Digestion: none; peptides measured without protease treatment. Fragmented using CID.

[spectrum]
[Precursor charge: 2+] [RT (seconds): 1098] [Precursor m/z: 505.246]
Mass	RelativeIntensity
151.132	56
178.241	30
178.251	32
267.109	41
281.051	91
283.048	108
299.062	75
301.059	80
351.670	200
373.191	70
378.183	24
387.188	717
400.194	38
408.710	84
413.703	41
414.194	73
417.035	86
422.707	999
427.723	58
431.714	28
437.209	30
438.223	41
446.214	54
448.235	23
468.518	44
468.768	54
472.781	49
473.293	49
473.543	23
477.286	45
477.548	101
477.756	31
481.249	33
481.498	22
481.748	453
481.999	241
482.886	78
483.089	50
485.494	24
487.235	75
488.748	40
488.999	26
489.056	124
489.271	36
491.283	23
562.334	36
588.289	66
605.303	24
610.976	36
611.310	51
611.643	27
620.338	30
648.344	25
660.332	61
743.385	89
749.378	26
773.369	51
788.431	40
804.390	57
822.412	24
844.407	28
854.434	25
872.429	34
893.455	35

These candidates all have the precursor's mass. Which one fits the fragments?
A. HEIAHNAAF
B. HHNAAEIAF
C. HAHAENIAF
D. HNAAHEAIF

Chosen: A (HEIAHNAAF). Matching b and y ions: 9 for A, 5 for B, 5 for C and 3 for D.

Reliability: high, 99%
Ions assigned: 267.11 -> b2, 351.67 -> b6++, 378.18 -> b7-H2O++, 387.19 -> b7++, 413.70 -> b8-H2O++, 414.19 -> b8-NH3++, 422.71 -> b8++, 588.29 -> b5, 743.39 -> y7, 773.37 -> b7, 844.41 -> b8, 872.43 -> y8